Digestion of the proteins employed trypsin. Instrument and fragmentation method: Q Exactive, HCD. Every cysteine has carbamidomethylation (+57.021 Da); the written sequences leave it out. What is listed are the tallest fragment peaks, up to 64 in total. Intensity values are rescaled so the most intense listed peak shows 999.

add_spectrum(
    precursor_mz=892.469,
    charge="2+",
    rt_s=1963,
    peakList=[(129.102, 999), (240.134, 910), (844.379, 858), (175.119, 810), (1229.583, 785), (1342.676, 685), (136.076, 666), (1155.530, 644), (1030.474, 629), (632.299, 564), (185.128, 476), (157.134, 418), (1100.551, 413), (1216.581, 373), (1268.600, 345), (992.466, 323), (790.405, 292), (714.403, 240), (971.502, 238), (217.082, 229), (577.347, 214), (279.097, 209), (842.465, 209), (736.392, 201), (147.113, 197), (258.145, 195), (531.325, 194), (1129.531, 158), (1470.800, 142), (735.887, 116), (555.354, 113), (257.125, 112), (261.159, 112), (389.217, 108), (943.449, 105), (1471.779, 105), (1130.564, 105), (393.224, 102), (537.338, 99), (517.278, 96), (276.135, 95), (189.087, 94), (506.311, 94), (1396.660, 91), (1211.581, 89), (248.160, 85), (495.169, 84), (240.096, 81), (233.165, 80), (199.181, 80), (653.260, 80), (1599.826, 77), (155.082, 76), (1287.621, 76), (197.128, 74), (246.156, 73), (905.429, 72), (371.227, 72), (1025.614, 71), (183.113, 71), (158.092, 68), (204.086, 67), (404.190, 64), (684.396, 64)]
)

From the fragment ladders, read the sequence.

Precursor: m/z 892.469; charge: 2+; neutral mass: 1782.923 Da.

With water plus a proton (19.018) as the starting point, the y ladder from the C-terminus reads:
y1 175.119: +156.101 = R
y2 246.156: +71.037 = A
y3 393.224: +147.068 = F
y4 506.311: +113.087 = L/I
y5 577.347: +71.036 = A
y6 714.403: +137.056 = H
y7 842.465: +128.062 = Q
y8 971.502: +129.037 = E
y9 1100.551: +129.049 = E
y10 1229.583: +129.032 = E
y11 1342.676: +113.093 = L/I
y13 1599.826: +257.150 = a gap that could be E + K, or R + T
MH+ minus the last y ion: 184.10 = a gap that could be A + L/I, or P + S

Starting from a proton (1.007), the b series reads from the N-terminus:
b2 185.128: +184.121 = a gap that could be A + L/I
b 555.354: +370.226 = residues not identified by this step
b 684.396: +129.042 = E

Together the steps give <184.121><257.150>LEEEQHALFAR, with each open stretch written as its mass. Mass does not tell L from I, so L stands for either.

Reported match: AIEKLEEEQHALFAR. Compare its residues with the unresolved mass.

Gap 184.121 -> AI (184.121)
Gap 257.150 -> EK (257.138)
Its calculated mass is 1782.926 Da, and the precursor gives 1782.923.

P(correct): 99%
Peak identities: 175.119 y1 | 1229.583 y10 | 1342.676 y11 | 185.128 b2 | 157.134 a2 | 1100.551 y9 | 714.403 y6 | 971.502 y8 | 577.347 y5 | 842.465 y7 | 736.392 y12^2+ isotope | 735.887 y12^2+ | 555.354 b5 | 393.224 y3 | 537.338 b5-H2O | 506.311 y4 | 1211.581 y10-H2O | 1599.826 y13 | 246.156 y2 | 371.227 internal IEK | 158.092 y1-NH3 | 684.396 b6